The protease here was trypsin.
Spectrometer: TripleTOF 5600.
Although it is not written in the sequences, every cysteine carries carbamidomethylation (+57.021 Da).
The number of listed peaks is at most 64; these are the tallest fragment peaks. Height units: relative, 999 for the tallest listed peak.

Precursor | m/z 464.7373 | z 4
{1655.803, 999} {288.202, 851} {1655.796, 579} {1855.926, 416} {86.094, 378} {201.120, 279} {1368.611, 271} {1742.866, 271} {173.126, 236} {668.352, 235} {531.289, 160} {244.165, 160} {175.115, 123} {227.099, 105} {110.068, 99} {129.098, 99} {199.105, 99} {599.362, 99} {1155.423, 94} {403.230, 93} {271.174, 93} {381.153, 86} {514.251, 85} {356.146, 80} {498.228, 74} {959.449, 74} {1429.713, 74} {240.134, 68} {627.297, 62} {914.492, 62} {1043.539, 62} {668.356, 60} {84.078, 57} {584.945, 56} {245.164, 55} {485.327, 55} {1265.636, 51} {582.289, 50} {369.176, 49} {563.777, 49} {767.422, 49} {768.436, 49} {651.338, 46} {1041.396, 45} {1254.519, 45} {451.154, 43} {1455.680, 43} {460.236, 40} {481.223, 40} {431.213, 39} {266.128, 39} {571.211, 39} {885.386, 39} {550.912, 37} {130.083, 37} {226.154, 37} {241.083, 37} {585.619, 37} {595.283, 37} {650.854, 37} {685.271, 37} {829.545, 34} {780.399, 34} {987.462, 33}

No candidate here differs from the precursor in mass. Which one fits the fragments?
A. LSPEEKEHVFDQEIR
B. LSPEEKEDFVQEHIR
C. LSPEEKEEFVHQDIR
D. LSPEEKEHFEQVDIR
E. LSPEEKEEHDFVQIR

Option C, LSPEEKEEFVHQDIR. The b and y ions that match come to 8 for A, 8 for B, 13 for C, 9 for D and 9 for E.

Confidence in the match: 99%
Peaks accounted for: {"imm L/I": 86.094, "a2": 173.126, "y1": 175.115, "b2": 201.120, "internal HQ": 266.128, "y2-NH3": 271.174, "y2": 288.202, "internal PEE": 356.146, "internal HQD": 381.153, "y3": 403.230, "parent-H2O++++": 460.236, "y4-NH3": 514.251, "y4": 531.289, "y10++": 650.854, "y5-NH3": 651.338, "y5": 668.352, "y6": 767.422, "y6 13C": 768.436, "y7": 914.492, "y8": 1043.539, "y11": 1429.713, "y13": 1655.803, "y14": 1742.866, "parent": 1855.926}